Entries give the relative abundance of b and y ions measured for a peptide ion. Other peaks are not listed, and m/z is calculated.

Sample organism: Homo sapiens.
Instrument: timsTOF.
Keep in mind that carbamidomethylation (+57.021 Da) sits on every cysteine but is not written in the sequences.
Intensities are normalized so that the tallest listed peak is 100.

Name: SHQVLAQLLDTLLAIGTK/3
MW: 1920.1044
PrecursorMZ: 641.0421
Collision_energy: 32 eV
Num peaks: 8
305.182 100 y3
489.303 60 y5
565.309 58 b5
603.828 70 b11++
636.346 26 b6
715.471 77 y7
877.489 50 b8
931.546 53 y9

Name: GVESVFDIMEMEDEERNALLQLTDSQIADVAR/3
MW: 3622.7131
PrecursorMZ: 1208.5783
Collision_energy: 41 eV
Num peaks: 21
246.156 86 y2
460.251 56 y4
472.240 100 b5
531.289 55 y5
644.373 66 y6
658.844 67 y12++
715.386 79 y13++
847.420 79 b8
859.463 27 y8
974.490 55 y9
978.460 65 b9
1005.925 39 b17++
1075.538 53 y10
1188.622 38 y11
1193.596 65 y21++
1218.557 79 b21++
1259.116 45 y22++
1275.099 75 b22++
1316.680 58 y12
1325.622 88 b23++
1429.765 34 y13

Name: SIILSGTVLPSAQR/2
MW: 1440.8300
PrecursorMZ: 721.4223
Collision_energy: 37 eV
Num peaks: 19
201.123 19 b2
303.178 9 y2
314.207 49 b3
374.215 10 y3
427.292 18 b4
461.247 12 y4
514.324 28 b5
558.299 100 y5
571.345 16 b6
671.383 84 y6
672.393 12 b7
770.452 44 y7
771.461 30 b8
871.500 29 y8
884.545 4 b9
928.521 73 y9
1015.553 93 y10
1128.637 40 y11
1241.721 6 y12

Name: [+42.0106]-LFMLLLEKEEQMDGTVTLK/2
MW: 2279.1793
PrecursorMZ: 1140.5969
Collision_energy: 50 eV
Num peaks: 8
361.245 69 y3
434.211 60 b3
547.295 43 b4
561.361 54 y5
618.382 100 y6
660.379 47 b5
1378.688 50 y12
1507.731 27 y13